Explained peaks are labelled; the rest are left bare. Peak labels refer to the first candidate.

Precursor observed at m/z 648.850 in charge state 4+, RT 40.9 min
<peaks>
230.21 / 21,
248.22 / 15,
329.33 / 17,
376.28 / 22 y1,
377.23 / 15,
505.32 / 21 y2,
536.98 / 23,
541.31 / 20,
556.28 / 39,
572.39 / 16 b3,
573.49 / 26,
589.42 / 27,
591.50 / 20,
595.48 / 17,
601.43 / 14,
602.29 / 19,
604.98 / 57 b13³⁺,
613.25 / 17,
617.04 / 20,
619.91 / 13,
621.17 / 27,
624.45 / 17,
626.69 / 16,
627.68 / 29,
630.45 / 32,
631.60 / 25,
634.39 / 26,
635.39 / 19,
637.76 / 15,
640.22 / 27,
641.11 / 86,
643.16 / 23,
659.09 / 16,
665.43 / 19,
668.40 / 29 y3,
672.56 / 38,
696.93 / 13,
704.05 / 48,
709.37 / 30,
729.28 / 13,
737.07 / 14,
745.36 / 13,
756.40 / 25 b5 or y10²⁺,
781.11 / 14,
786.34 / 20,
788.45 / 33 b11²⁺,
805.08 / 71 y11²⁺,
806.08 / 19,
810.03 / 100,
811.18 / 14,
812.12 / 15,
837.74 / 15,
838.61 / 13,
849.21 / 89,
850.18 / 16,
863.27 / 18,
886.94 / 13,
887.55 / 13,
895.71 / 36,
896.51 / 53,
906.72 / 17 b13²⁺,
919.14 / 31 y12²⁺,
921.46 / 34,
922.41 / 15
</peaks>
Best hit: [TMT6plex]-TQIAIC[Nethylmaleimide]PNNHEVHIYEK[TMT6plex] (99%)
PTMs: a TMT 6/10/11-plex tag on the N-terminus, N-ethylmaleimide on C6 and a TMT 6/10/11-plex tag on K17
Formula: C110[13C]8H184N28[15N]2O33S
Explained intensity: 19%
Bonds covered: 8 of 16
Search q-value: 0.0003

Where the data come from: The biological material was derived from Mus musculus. The protease here was trypsin. Fragmentation was carried out by CID, with LTQ Orbitrap Velos as the instrument. Low-resolution MS/MS; allow 0.5 m/z on fragment masses.